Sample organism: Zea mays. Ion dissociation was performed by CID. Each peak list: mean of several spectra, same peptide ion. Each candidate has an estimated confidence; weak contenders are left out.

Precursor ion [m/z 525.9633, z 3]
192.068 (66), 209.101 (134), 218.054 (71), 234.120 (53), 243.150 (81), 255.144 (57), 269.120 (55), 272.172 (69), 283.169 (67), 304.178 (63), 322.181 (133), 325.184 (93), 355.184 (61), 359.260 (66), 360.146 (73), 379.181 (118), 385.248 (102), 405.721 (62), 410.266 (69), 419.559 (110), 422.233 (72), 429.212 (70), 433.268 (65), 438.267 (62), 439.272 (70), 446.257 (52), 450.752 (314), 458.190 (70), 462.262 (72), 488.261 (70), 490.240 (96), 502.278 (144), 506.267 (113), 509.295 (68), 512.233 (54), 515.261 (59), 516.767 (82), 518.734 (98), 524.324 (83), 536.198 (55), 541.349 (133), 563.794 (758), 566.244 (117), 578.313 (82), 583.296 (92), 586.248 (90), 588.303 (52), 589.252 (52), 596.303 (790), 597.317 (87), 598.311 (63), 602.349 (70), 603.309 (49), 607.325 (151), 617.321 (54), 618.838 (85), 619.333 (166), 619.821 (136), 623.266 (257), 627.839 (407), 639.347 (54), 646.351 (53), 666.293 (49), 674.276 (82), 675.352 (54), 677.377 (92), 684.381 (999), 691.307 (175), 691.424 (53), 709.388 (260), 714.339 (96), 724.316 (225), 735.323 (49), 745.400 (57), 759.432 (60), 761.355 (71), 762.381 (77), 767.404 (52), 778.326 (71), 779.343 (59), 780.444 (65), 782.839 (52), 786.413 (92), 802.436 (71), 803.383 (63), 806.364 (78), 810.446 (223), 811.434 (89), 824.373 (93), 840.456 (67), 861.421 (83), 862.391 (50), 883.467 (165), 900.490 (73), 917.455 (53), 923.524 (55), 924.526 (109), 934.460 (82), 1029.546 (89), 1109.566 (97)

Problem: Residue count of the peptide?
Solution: 13 residues.

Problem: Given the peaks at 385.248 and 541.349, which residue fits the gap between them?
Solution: Delta = 156.101; match: arginine (R) (residue mass 156.101).

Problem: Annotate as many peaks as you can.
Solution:
- 385.248: y3
- 541.349: y4
- 900.490: y7
- 450.752: y7^2
- 1029.546: y8
- 515.261: y8^2
- 563.794: y9^2
- 627.839: y10^2
- 684.381: y11^2
- 502.278: y12^3
- 209.101: b2
- 322.181: b3
- 596.303: b10^2
- 524.324: y4-17
- 639.347: y5-17
- 786.413: y6-17
- 883.467: y7-17
- 506.267: y8-18^2
- 1109.566: y9-17
- 618.838: y10-18^2
- 619.333: y10-17^2
- 304.178: b3-18
- 360.146: PFD internal
- 586.248: PEPFD internal

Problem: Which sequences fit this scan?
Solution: AHLKPEPFDRPLR
Conf.: 99%
Other candidates: n/a